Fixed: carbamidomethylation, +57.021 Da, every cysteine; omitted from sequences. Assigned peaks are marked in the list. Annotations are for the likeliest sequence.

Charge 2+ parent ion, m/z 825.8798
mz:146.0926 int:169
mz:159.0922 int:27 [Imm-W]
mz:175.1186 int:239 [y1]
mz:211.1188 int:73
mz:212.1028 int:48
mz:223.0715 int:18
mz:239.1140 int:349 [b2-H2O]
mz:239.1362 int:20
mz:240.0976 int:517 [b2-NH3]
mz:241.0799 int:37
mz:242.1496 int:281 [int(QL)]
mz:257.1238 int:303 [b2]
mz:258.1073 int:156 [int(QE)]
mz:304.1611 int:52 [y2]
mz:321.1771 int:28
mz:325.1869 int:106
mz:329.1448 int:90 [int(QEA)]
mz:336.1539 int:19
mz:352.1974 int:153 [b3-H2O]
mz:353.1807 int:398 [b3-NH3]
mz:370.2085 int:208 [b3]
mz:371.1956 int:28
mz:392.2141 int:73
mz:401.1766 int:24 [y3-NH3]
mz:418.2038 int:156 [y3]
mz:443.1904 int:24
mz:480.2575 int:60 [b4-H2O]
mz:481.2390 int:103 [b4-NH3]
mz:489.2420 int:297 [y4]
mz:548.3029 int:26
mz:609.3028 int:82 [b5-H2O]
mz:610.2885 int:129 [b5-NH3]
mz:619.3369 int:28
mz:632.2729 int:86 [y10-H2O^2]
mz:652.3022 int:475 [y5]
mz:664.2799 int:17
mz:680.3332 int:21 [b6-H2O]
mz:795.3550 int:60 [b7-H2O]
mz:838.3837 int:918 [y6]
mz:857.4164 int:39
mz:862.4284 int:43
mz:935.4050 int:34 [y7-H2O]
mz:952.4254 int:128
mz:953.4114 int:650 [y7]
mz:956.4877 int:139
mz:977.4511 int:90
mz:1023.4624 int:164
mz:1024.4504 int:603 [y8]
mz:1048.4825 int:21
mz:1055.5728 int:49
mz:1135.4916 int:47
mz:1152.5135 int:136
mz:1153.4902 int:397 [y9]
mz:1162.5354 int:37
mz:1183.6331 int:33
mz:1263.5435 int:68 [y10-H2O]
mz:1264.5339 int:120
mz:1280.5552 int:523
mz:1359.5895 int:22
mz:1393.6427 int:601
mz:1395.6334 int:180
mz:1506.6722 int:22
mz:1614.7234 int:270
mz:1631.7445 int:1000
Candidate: QQLQEAN[+0.9840]WYANER 0.95
Calculated mass: 1649.7434 Da
Organism: Caenorhabditis elegans
Observed mass: 1649.745 Da

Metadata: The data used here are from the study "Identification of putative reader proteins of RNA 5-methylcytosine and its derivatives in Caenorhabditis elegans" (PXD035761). Sample: Caenorhabditis elegans. Sample details: material: whole worm lysate, RNA bait pulldown; time: gravid adult; medium: NGM plates with E. coli HB101. Proteolysis: trypsin. Acquisition instrument: Q Exactive. The software merged each recognised isotope cluster into one peak at charge 1.